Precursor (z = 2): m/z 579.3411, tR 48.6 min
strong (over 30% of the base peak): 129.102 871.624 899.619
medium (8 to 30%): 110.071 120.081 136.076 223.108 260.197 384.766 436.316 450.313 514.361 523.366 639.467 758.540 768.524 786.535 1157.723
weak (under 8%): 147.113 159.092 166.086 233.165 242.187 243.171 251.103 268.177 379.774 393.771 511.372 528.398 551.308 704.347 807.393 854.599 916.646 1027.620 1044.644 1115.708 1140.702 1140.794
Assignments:
y(2) +KI	260.197
b(2) +SY	251.103
y(2)-H2O	242.187
y(2)-NH3	243.171
a(2)	223.108
imm. F	120.081
imm. Y	136.076
Plausible peptides:
#1 SYMKFLKKI	probable, 85%
Precursor error: -0.2 ppm
Explained intensity: 18%
Bonds covered: 2 of 8
Organism: Homo sapiens
Neutral mass: 1156.668 Da
Order not shown by the fragments: S1-Y2, M3-K7, K8-I9

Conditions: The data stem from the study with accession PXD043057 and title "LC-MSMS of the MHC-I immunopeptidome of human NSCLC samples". Material from Homo sapiens was analysed. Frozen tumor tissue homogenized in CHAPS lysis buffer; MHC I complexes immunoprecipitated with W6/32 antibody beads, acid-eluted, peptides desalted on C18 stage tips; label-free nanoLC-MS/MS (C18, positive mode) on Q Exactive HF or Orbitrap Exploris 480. Experimental condition: material: lung tumor tissue; clinical group: non-small cell lung carcinoma; extract: MHC class I immunoprecipitation (W6/32), eluted peptides. Enzyme field: none; sample not digested.